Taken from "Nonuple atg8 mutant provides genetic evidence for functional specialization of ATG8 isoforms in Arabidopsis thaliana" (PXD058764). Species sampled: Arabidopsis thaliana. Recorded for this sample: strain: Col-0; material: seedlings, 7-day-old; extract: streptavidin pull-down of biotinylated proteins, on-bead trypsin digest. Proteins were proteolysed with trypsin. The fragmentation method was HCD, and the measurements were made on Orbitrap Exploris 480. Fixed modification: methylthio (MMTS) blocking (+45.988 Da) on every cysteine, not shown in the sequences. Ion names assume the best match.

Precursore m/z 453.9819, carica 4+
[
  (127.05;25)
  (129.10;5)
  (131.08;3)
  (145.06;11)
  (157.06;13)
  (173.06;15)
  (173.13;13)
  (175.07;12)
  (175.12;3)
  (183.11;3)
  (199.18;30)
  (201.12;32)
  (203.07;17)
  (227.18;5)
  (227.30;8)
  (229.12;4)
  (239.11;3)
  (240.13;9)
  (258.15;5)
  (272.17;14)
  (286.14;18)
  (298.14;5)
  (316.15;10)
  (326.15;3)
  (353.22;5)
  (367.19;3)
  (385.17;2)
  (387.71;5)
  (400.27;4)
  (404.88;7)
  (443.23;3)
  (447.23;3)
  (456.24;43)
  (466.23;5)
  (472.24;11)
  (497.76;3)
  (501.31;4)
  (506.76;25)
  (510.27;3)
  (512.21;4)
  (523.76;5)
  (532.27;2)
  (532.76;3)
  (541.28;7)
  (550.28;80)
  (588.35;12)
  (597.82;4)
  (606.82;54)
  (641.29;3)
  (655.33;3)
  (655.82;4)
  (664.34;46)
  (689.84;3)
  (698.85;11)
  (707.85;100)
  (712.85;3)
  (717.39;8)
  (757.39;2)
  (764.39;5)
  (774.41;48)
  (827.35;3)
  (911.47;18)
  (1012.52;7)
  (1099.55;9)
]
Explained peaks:
175.12	y1
272.17	y2
400.27	y3
501.31	y4
588.35	y5
717.39	y6
774.41	y7
387.71	y7²⁺
911.47	y8
456.24	y8²⁺
1012.52	y9
506.76	y9²⁺
1099.55	y10
550.28	y10²⁺
367.19	y10³⁺
606.82	y11²⁺
404.88	y11³⁺
664.34	y12²⁺
443.23	y12³⁺
707.85	y13²⁺
472.24	y13³⁺
764.39	y14²⁺
173.06	b2
286.14	b3
757.39	y7-NH3
447.23	y8-H2O²⁺
497.76	y9-H2O²⁺
541.28	y10-H2O²⁺
597.82	y11-H2O²⁺
655.33	y12-H2O²⁺
655.82	y12-NH3²⁺
698.85	y13-H2O²⁺
145.06	a2
258.15	a3
173.13	internal IS-CO
175.07	internal SD-CO
183.11	internal IS-H2O
199.18	internal II-CO
201.12	internal IS
203.07	internal SD
227.18	internal II
229.12	internal DI
239.11	internal TH
298.14	internal ISD-H2O
316.15	internal ISD
326.15	internal STH
Candidate sequences:
- GDIISDISTHGESTKPR, probability 0.99
Modifications: none; Elemental formula: C75H125N23O29; From protein: Sucrose-phosphate synthase 1 (SPS1, Q94BT0); Organism: Arabidopsis thaliana; Neutral mass: 1811.898 Da; Order not fixed by the main ion series: G1-D2